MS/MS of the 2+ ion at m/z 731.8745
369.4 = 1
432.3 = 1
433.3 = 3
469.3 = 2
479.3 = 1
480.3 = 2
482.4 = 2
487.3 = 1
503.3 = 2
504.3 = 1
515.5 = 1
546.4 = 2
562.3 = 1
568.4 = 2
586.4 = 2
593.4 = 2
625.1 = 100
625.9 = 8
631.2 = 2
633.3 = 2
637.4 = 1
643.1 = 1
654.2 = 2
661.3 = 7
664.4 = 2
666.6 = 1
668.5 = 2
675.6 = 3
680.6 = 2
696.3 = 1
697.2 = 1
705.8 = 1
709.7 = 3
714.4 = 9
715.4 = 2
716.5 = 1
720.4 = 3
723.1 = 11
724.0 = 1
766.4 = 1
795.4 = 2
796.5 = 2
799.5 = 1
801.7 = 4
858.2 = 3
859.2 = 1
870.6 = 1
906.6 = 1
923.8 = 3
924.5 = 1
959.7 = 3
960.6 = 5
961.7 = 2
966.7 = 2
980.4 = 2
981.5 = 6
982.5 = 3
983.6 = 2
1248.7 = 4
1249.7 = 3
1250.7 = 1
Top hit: ITPGIWMALM[Oxidation]EGK
P(correct): 0.99
Modified residues: oxidation on M10 | Formula: C66H107N15O18S2 | Theoretical neutral mass: 1461.7360 Da | Bonds covered: 6 of 12 | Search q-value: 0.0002 | Observed mass: 1461.734 Da | Stretches of unproven order: P3-I5, L9-K13
Interpreted peaks: 625.1 y11++, 723.1 parent-H2O++, 981.5 y8, 1248.7 y11, 1249.7 y11 13C, 675.6 y12++, 982.5 y8 13C, 795.4 y7, 593.4 y5, 664.4 y6, 796.5 y7 13C

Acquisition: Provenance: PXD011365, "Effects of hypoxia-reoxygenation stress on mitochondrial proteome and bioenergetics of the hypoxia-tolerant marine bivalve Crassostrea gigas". The material is from Magallana gigas. Sample conditions: material: gill mitochondria; extract: phosphoprotein-enriched mitochondrial proteins. Protein digestion was performed with trypsin. Fragments were measured at unit resolution, so match them within 0.5 m/z.